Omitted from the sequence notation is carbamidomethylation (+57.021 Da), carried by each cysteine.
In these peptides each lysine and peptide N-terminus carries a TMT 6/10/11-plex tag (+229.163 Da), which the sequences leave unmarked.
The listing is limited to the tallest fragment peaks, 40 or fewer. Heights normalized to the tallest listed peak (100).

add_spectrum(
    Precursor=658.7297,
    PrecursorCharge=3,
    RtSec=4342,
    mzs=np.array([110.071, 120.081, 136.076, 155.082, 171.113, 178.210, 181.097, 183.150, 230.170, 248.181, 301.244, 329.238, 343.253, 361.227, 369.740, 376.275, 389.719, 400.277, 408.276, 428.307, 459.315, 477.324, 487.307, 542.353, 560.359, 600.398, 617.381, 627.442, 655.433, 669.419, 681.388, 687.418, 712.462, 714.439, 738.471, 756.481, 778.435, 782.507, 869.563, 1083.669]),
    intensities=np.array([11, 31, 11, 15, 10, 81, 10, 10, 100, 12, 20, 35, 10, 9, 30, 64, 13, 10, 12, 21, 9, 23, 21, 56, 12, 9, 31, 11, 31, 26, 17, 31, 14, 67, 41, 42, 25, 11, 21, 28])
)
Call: VVNLTLVDLPGM[Oxidation]TK
Probability correct: 90%
Other candidates: VVNLTLVDLP[Oxidation]GMTK (5%)
Modifications: oxidation on M12
Molecular formula: C83[13C]8H158N18[15N]2O25S
Precursor error: +1.8 ppm
Backbone bonds with an ion: 11 of 13
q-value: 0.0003
Protein match: Dynamin-1-like protein (Dnm1l, Q8K1M6)
Precursor neutral mass: 1973.167 Da
Peptide ends: one end was not made by the enzyme
Residues the ladder does not order: V7-D8, G11-M12
Fragment assignments (top candidate):
- internal PG, 155.082
- tag ion, 230.170
- a(1), 301.244
- b(1), 329.238
- y(1), 376.275
- y(5)++, 389.719
- b(2), 428.307
- y(2)-H2O, 459.315
- y(2), 477.324
- b(3), 542.353
- y(3)-CH4SO, 560.359
- y(4)-CH4SO, 617.381
- a(4), 627.442
- b(4), 655.433
- y(4), 681.388
- y(5)-CH4SO, 714.439
- b(5)-H2O, 738.471
- b(5), 756.481
- y(5), 778.435
- b(6), 869.563
- b(8), 1083.669

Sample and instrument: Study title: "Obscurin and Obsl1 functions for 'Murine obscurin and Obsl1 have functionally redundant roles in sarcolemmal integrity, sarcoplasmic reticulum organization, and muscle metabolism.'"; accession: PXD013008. Species of origin: Mus musculus. Conditions of this sample: run type: fraction series; material: soleus muscle. For digestion, trypsin was used. MS2 spectra: HCD, acquired on LTQ Orbitrap Elite.